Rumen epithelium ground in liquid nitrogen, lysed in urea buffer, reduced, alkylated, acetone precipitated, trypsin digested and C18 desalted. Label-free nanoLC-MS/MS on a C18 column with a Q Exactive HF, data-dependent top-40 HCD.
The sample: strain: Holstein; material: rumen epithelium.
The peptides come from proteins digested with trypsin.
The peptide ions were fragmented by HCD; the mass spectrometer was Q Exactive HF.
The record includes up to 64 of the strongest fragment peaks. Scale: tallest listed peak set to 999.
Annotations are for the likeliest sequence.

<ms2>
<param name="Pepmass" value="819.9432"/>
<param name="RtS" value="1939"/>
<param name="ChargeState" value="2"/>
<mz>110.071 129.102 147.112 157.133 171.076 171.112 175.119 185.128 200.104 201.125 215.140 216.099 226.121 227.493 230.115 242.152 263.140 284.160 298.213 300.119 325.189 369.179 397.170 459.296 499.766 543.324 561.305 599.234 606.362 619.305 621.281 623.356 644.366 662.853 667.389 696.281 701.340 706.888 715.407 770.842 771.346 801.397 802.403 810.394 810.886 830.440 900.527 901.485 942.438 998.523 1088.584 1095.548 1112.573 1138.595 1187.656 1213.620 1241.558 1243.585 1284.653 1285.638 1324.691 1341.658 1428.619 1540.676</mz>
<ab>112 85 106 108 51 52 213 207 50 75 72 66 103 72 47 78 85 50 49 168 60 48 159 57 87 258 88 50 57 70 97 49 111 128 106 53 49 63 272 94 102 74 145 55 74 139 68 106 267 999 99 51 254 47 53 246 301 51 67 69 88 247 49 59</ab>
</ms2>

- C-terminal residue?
  It is arginine (R).

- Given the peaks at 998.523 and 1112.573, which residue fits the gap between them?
  A difference of 114.050 is observed; it matches asparagine (N), residue mass 114.043.

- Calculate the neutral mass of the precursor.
  Mass (neutral) 1637.872 Da, computed as (m/z − 1.00728) × 2.

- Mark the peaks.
  175.119 [y1] | 543.324 [y5] | 644.366 [y6] | 715.407 [y7] | 830.440 [y8] | 998.523 [y10] | 499.766 [y10++] | 1112.573 [y11] | 1213.620 [y12] | 1284.653 [y13] | 1341.658 [y14] | 185.128 [b2] | 298.213 [b3] | 1095.548 [y11-NH3] | 623.356 [b7-H2O] | 157.133 [a2] | 171.112 [internal-IG] | 215.140 [internal-TI] | 216.099 [internal-TN] | 230.115 [internal-GAT]

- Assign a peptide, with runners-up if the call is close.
  1. ALIGATNPADATPGTIR: confident, 99%

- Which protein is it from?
  Nucleoside diphosphate kinase (NME3, A5PK70), residues 106 to 122.

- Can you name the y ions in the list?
  y1, y5, y6, y7, y8, y10, y11, y12, y13 and y14.

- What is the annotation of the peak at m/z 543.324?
  Ion: y5. m/z: 543.324. Corresponds to the last 5 residues (PGTIR), charge 1+.

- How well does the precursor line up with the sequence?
  Compared with the calculated m/z (819.9441), the error amounts to -1.1 ppm.